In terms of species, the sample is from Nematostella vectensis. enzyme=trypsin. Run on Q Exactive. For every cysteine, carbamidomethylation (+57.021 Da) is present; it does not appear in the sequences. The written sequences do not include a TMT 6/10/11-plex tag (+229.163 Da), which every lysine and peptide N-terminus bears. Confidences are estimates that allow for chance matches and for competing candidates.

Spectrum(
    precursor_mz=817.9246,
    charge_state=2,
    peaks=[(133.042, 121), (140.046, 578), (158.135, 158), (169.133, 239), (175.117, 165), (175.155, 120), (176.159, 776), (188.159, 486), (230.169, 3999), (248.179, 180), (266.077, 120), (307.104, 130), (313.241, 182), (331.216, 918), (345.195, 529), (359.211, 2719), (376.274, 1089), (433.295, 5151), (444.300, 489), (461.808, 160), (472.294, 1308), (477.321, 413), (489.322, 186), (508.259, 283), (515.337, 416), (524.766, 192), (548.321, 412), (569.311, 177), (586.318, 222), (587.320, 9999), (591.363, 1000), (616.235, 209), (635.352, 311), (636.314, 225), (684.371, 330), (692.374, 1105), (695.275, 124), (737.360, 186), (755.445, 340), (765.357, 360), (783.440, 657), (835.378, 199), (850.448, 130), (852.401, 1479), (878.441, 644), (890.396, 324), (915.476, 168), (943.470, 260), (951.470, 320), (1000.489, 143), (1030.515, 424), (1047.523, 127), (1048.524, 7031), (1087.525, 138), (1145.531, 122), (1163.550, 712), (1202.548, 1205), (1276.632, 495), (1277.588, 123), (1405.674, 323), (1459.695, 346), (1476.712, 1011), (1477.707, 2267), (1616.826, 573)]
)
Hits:
1. ELN(deam)PVCGSDGK | very high, 99%
Chemical formula: C63[13C]8H117N15[15N]2O24S
Theoretical neutral mass: 1633.8387 Da
Mass error: -2.5 ppm
Share of listed intensity explained: 76%
Protein match: Kazal-like domain-containing protein (NEMVEDRAFT_v1g205537, A7S1Y8)
Protein's organism: Nematostella vectensis
Precursor neutral mass: 1633.835 Da
Residues whose order the peaks leave open: none
Annotation: C(cam) immonium = 133.042 | cleaved tag = 230.169 | a1 = 331.216 | b1 = 359.211 | y1 = 376.274 | y2 = 433.295 | a2 = 444.300 | b2 = 472.294 | y8 2+ = 524.766 | y3 = 548.321 | b3-H2O = 569.311 | b3 = 587.320 | int PVCGSD = 616.235 | y4 = 635.352 | b4 = 684.371 | y5 = 692.374 | a5 = 755.445 | b5 = 783.440 | y6-NH3 = 835.378 | y6 = 852.401 | a6 = 915.476 | b6 = 943.470 | y7 = 951.470 | b7 = 1000.489 | y8-H2O = 1030.515 | y8 = 1048.524 | b8 = 1087.525 | y9-H2O = 1145.531 | y9 = 1163.550 | b9 = 1202.548 | y10 = 1276.632